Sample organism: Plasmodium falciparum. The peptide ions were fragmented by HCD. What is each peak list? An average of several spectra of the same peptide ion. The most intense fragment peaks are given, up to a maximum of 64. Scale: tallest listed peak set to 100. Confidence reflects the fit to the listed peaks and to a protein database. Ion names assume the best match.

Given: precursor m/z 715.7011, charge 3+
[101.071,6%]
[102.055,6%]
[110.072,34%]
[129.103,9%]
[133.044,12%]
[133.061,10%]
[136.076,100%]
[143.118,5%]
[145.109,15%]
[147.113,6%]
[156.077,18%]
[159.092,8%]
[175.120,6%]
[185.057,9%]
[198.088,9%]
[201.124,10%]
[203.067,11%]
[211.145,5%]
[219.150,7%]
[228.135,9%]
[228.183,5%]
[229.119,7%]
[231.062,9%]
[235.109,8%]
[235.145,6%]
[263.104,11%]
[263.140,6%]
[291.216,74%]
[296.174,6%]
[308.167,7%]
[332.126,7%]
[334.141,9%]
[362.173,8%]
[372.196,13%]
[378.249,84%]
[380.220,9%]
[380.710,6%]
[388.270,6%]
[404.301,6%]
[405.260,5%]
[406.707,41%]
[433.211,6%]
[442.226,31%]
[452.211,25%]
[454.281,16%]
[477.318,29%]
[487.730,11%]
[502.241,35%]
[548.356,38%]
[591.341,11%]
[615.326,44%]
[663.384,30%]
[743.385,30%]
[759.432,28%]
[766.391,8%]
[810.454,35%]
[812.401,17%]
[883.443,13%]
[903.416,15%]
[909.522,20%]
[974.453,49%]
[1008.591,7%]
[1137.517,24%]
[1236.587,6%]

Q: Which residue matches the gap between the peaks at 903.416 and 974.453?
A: A residue mass of 71.037, that of alanine (A), matches the observed gap of 71.037.

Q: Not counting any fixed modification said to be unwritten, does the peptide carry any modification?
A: Affirmative: an iTRAQ 4-plex tag on the N-terminus, carbamidomethylation on C6 and an iTRAQ 4-plex tag on K16.

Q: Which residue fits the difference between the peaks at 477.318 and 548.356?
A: Gap: 71.038 | Match: alanine (A) | Residue mass: 71.037

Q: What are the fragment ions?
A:
101.071	immonium Q
102.055	immonium E
133.044	immonium C(cam)
136.076	immonium Y
145.109	cleaved tag
235.109	AY internal
235.145	YV-CO internal
263.104	FD internal
263.140	YV internal
291.216	y1
334.141	FDA internal
362.173	VFD internal
378.249	y2
433.211	VFDA internal
477.318	y3
502.241	b3
548.356	y4
615.326	b4
663.384	y5
743.385	b5
810.454	y6
903.416	b6
909.522	y7
974.453	b7
1008.591	y8
1137.517	b8
1236.587	b9

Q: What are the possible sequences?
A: (itraq4)-NNEIQC(cam)AYVVFDAVSK(itraq4) [very strong]

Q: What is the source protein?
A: Cofilin/actin-depolymerizing factor homolog 1 (PFE0165w, Q8I467), residues 57 to 72.

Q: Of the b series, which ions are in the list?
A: b3, b4, b5, b6, b7, b8 and b9.